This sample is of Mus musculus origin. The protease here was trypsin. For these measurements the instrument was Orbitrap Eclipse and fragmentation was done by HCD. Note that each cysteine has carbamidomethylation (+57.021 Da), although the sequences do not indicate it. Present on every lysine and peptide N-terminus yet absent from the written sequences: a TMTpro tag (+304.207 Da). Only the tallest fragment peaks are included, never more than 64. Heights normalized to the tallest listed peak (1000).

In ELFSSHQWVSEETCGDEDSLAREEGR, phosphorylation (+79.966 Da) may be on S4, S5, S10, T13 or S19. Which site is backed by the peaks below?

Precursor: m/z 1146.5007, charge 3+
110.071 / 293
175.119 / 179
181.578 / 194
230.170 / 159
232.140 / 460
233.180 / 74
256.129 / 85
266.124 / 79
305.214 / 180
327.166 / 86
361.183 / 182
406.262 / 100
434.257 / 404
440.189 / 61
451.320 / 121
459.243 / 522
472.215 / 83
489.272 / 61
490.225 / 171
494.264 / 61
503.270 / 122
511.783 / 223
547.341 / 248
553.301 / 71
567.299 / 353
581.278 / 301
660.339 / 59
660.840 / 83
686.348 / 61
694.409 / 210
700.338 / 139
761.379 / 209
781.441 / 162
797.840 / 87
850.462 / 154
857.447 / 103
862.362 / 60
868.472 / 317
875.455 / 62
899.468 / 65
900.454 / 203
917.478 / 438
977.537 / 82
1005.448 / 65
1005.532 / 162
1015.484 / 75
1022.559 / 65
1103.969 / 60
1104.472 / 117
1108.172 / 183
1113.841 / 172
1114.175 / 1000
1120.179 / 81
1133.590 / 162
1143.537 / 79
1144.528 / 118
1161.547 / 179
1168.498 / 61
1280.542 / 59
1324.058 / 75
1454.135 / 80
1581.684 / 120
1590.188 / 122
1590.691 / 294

Agreement with y14++ at 797.840 and y15++ at 862.362 is found for S10 but not for T13. Supporting ion data: b7++ at 567.299, b5 at 868.472 and b6 at 1005.532. Fit: S10, not S5. On the basis of b7++ at 567.299, b4 at 781.441 and b5 at 868.472, the site that fits is S10, not S4. The site turns out to be S10: ELFSSHQWVS(+79.97)EETCGDEDSLAREEGR.

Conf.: 0.98
Fragment annotation: 175.119 is y1, 232.140 is y2, 361.183 is y3, 490.225 is y4, 917.478 is y8, 459.243 is y8++, 1161.547 is y10, 581.278 is y10++, 797.840 is y14++, 862.362 is y15++, 434.257 is b1, 547.341 is b2, 694.409 is b3, 781.441 is b4, 868.472 is b5, 1005.532 is b6, 503.270 is b6++, 1133.590 is b7, 567.299 is b7++, 660.339 is b8++, 472.215 is y4-H2O, 700.338 is y6-NH3, 899.468 is y8-H2O, 900.454 is y8-NH3, 1015.484 is y9-NH3, 1143.537 is y10-H2O, 1144.528 is y10-NH3, 1103.969 is y19-H3PO4++, 850.462 is b5-H2O, 494.264 is b6-H2O++, 406.262 is a1, 977.537 is a6, 1113.841 is precursor-H3PO4+++, 266.124 is int HQ, 440.189 is int SSHQ, 110.071 is imm(H), 305.214 is cleaved tag, 660.840 is b8++ isotope, 1104.472 is y19-H3PO4++ isotope